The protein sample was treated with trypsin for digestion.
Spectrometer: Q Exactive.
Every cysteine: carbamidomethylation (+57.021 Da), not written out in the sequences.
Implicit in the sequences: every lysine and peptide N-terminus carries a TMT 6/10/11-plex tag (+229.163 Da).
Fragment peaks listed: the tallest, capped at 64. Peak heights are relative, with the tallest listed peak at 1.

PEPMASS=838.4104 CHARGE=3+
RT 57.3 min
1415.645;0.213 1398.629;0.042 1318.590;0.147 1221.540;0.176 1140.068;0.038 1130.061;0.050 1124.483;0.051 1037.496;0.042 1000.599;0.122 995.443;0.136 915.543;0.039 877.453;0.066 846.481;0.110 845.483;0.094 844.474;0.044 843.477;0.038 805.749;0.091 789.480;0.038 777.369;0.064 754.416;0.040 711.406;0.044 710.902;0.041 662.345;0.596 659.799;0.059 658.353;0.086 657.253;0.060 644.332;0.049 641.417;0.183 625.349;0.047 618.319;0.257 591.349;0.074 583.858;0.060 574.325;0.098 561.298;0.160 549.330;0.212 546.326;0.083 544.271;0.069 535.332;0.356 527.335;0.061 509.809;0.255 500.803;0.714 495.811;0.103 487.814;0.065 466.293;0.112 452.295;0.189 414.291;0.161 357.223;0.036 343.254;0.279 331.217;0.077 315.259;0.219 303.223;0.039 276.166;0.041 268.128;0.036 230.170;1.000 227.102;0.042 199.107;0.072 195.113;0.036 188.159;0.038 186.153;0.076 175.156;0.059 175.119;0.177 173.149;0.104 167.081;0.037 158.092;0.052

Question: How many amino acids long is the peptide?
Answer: It contains 18 residues.

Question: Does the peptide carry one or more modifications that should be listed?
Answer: Yes. To report: phosphorylation on S5.

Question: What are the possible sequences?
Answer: IACKS(+79.97)PPPESMDTPTSTR
Match confidence: high
Close rivals: none in contention

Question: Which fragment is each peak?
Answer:
* 158.092 = y1-NH3+
* 175.119 = y1+
* 195.113 = internal PP
* 199.107 = internal TP
* 227.102 = internal PE
* 230.170 = tag ion
* 276.166 = y2+
* 315.259 = a1+
* 343.254 = b1+
* 414.291 = b2+
* 466.293 = b4++
* 500.803 = b5-H3PO4++
* 544.271 = y5-NH3+
* 546.326 = a3+
* 549.330 = b6-H3PO4++
* 561.298 = y5+
* 574.325 = b3+
* 644.332 = y6-H2O+
* 657.253 = internal PPESMD
* 659.799 = y12++
* 662.345 = y6+
* 710.902 = b9-H3PO4++
* 711.406 = b9-H3PO4++ isotope
* 754.416 = b10-H3PO4++
* 777.369 = y7+
* 805.749 = prec-H3PO4+++
* 877.453 = b12-H3PO4++
* 995.443 = y9+
* 1000.599 = b5-H3PO4+
* 1124.483 = y10+
* 1221.540 = y11+
* 1318.590 = y12+
* 1398.629 = y13-NH3+
* 1415.645 = y13+

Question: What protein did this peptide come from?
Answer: Proliferation marker protein Ki-67 (MKI67, P46013), residues 2101 to 2118.

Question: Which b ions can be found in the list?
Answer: b1, b2, b3 and b4.

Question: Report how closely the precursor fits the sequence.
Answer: The calculated m/z is 838.4109, so the error is -0.6 ppm.

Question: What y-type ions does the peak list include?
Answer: y1, y2, y5, y6, y7, y9, y10, y11, y12 and y13.